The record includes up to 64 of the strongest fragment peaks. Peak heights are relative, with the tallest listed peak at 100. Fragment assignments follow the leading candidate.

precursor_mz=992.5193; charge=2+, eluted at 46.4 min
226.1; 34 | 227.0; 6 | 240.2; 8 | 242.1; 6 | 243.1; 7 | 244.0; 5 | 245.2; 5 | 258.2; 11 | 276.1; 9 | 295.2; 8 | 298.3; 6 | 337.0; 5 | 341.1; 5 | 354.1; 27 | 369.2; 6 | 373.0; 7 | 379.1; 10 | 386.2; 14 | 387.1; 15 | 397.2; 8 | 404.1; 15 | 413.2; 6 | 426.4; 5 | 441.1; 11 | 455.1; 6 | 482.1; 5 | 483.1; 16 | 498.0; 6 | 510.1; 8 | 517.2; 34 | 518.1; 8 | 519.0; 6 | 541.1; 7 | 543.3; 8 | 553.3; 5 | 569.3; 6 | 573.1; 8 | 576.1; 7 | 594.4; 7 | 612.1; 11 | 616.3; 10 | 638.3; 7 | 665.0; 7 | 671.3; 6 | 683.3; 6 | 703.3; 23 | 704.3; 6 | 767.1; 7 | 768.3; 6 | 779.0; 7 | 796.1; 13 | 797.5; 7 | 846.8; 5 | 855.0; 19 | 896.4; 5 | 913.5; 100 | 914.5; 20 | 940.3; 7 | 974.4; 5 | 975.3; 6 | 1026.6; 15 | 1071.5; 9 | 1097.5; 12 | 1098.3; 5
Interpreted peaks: 258.2 [b3-H2O or y2-H2O], 276.1 [b3 or y2], 373.0 [b4], 386.2 [y3-H2O], 387.1 [y3-NH3], 404.1 [y3], 483.1 [b5-H2O], 517.2 [y4], 518.1 [y4 M+1], 612.1 [b6-NH3], 616.3 [y5], 703.3 [y6], 704.3 [y6 M+1], 855.0 [y15²⁺], 896.4 [y8-NH3], 913.5 [y8], 914.5 [y8 M+1], 940.3 [b9-H2O], 1026.6 [y9], 1071.5 [b10], 1097.5 [y10], 1098.3 [y10 M+1]
Assignment: TSSPQQEEALPISVLQEK (almost certain)
Mods: none | Precursor error: +4.0 ppm | Explained intensity: 53% | Bonds covered: 9 of 17 | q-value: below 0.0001 | Taxon: Bacillus subtilis

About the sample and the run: Origin (species): Bacillus subtilis subsp. subtilis NCIB 3610 = ATCC 6051 = DSM 10. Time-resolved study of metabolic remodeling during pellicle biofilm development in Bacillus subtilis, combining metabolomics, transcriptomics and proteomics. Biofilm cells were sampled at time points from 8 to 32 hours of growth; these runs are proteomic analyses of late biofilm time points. Experimental condition: strain: NCIB 3610; material: pellicle biofilm cells; time: 32 h. The peptides come from proteins digested with trypsin. Peptides were fragmented with HCD. Fragments were measured at unit resolution, so match them within 0.5 m/z.